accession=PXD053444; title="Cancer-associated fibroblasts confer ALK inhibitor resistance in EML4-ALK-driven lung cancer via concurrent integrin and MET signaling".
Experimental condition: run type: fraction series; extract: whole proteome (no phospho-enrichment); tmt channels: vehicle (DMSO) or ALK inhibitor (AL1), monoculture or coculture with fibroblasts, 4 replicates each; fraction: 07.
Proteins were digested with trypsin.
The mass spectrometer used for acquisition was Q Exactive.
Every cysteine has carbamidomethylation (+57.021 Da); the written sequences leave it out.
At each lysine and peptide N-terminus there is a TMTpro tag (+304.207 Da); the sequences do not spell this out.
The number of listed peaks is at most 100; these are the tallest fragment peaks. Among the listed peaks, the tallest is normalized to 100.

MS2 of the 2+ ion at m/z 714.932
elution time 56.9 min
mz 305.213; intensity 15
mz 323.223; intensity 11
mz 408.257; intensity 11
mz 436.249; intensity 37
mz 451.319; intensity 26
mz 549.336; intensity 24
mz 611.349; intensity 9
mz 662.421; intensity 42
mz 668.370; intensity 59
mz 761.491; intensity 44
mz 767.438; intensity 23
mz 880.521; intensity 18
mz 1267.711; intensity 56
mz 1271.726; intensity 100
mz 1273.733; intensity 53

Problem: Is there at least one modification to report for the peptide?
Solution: No, there is none to report.

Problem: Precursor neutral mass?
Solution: In daltons, 1427.849, from (m/z − 1.00728) × 2.

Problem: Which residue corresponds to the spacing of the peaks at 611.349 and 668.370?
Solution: Observed 57.021, residue mass 57.021, matched to glycine (G).

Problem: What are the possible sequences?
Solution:
  MLLVGCK	confident, 99%

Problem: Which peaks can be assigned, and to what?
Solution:
* 668.370 = y3+
* 761.491 = b4+
* 662.421 = b3+
* 436.249 = b1+
* 451.319 = y1+
* 549.336 = b2+
* 767.438 = y4+
* 880.521 = y5+
* 305.213 = intact tag
* 408.257 = a1+
* 611.349 = y2+

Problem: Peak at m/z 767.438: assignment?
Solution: The signal at m/z 767.438 is annotated y4+: the last 4 residues (VGCK), charge 1+.